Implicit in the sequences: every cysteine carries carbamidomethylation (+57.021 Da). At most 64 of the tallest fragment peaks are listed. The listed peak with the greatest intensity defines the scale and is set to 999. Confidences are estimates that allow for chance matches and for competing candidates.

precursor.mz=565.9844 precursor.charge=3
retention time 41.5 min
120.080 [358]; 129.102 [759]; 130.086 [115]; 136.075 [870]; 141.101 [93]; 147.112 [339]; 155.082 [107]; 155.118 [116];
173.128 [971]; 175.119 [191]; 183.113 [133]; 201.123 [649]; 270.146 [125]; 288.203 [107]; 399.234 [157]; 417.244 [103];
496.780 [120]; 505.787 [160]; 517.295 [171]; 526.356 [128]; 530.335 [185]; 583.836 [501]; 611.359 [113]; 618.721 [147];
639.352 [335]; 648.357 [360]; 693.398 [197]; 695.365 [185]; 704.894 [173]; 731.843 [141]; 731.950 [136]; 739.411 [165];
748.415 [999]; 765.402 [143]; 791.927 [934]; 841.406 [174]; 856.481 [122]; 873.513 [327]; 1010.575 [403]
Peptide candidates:
1. LSSLEGVHTK[GG]LGNVK (99%)
PTMs: a diglycine remnant of ubiquitin on K10
Calculated monoisotopic mass: 1694.9315 Da
Explained intensity: 71%
Cleavages seen: 10 of 14
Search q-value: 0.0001
Source protein: Nischarin (Nisch, Q80TM9)
Measured neutral mass: 1694.931 Da
Residues whose order the peaks leave open: G6-V7, T9-K10, G12-V14
Labelled peaks:
- y1, 147.11
- y4, 417.24
- y5, 530.34
- y7, 873.51
- y8, 1010.58
- y8^2, 505.79
- y10^2, 583.84
- y11^2, 648.36
- y12^2, 704.89
- y13^2, 748.42
- y14^2, 791.93
- b2, 201.12
- y1-H2O, 129.10
- y1-NH3, 130.09
- y4-H2O, 399.23
- y7-NH3, 856.48
- y8-H2O^2, 496.78
- y11-H2O^2, 639.35
- y13-H2O^2, 739.41
- b2-H2O, 183.11
- b3-H2O, 270.15
- a2, 173.13

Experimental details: The sample was sourced from Mus musculus. The sample: material: macrophages; treatment: vehicle (PBS); extract: K-ε-GG ubiquitin remnant peptide enrichment. Protein digestion was performed with trypsin. Fragmentation: HCD; instrument: Q Exactive.